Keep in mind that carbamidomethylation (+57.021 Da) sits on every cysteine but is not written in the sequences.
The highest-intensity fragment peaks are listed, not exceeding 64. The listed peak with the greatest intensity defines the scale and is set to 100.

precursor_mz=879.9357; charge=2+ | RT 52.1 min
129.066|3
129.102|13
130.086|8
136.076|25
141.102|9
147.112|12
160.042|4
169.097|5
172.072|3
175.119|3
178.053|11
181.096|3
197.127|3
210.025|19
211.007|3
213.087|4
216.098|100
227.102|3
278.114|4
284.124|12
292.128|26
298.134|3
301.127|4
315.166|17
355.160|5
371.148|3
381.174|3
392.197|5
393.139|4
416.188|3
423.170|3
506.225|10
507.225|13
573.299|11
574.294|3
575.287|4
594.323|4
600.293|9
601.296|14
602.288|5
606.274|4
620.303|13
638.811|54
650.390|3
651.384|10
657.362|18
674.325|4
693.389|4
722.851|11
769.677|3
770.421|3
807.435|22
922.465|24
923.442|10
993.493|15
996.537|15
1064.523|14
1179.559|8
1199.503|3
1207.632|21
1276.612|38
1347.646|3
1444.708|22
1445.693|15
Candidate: TNVPAPDAAN[Deamidated]NVANYVK, 0.95; TNVPAPDAANN[Deamidated]VANYVK, 0.05
The site of the modification is ambiguous.
PTMs: deamidation on N10; Molecular formula: C76H119N21O27; Monoisotopic mass: 1757.8584 Da; Mass error: -0.9 ppm; Intensity explained: 61%; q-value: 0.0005; Observed mass: 1757.857 Da; Order taken from the database: T1-N2, A13-V16
Annotated peaks (first sequence): 129.10 [y1-H2O] | 130.09 [y1-NH3] | 136.08 [imm Y] | 141.10 [PA-CO internal] | 147.11 [y1] | 169.10 [PA internal] | 197.13 [VP internal] | 213.09 [PD internal] | 216.10 [b2] | 278.11 [NY internal] | 284.12 [APD internal] | 298.13 [b3-NH3] | 315.17 [b3] | 355.16 [APDA internal] | 381.17 [PAPD internal] | 594.32 [y5] | 638.81 [y12^2] | 674.33 [y13^2] | 693.39 [y6] | 722.85 [y14^2] | 807.44 [y7] | 922.47 [y8] | 993.49 [y9] | 1064.52 [y10] | 1179.56 [y11] | 1276.61 [y12] | 1347.65 [y13] | 1444.71 [y14]

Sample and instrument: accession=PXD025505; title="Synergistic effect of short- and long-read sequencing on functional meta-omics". The study compares short-read, long-read and hybrid metagenomic assemblies for gene and protein prediction. For one human fecal sample from a healthy volunteer, metatranscriptomic and metaproteomic data were used to check the metagenome-based protein predictions. The single metaproteomic run is searched against the predicted protein databases. Sample details: organism: human gut metagenome; material: feces; clinical group: healthy; extract: protein fraction from sequential DNA/RNA/protein extraction, in-gel tryptic digest. Protein cleavage by trypsin. Spectra were acquired on Q Exactive HF.